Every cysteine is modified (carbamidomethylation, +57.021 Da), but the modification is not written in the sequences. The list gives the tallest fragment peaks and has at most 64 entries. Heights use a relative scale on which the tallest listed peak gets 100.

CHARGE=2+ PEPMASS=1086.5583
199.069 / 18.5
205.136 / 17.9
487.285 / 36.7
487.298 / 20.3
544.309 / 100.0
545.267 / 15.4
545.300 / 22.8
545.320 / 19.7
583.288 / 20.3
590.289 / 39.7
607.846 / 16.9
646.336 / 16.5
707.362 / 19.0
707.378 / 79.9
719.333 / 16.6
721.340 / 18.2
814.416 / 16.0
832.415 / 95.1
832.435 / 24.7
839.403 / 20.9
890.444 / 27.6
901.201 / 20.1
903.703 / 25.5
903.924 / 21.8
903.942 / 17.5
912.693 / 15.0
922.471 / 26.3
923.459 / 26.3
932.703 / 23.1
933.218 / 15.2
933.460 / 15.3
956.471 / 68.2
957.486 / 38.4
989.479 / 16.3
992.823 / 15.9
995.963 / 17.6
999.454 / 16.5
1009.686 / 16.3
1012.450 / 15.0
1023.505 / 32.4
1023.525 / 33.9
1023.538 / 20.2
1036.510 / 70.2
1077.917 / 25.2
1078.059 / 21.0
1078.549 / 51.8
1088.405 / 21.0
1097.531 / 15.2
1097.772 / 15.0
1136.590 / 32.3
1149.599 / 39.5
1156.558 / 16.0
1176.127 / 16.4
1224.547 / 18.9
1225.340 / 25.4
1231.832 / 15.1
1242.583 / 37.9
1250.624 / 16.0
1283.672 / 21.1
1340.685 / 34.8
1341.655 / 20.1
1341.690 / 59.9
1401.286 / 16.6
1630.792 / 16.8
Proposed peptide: IFAGSNEIGFITSGAYGPSVGK
Reliability: 99%
Mods: none
Chemical formula: C99H150N24O31
Share of listed intensity explained: 41%
Protein: aminomethyltransferase (NEF87_002430, A0ABY6HRW2)
Protein's organism: Candidatus Lokiarchaeum
Observed mass: 2171.102 Da
Order not shown by the fragments: I1-F2, A3-N6, S13-A15, P18-K22
Fragment ions: 487.285 -> y5, 544.309 -> y6, 707.378 -> y7, 922.471 -> y10, 1023.505 -> y11, 1136.590 -> y12, 1283.672 -> y13, 1340.685 -> y14, 956.471 -> y20++, 590.289 -> b6, 719.333 -> b7, 832.415 -> b8, 1036.510 -> b10, 1149.599 -> b11, 1250.624 -> b12, 814.416 -> b8-H2O

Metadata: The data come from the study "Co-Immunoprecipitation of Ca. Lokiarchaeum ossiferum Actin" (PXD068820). The biological material was derived from Candidatus Lokiarchaeum ossiferum. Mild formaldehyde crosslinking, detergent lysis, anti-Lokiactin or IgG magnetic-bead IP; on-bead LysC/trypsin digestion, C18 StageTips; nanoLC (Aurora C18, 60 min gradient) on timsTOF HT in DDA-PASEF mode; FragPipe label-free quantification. Recorded for this sample: material: formaldehyde-crosslinked cell lysate; treatment: IgG beads (control); extract: immunoprecipitation, on-bead digest. Proteolysis: trypsin. Acquired on timsTOF HT.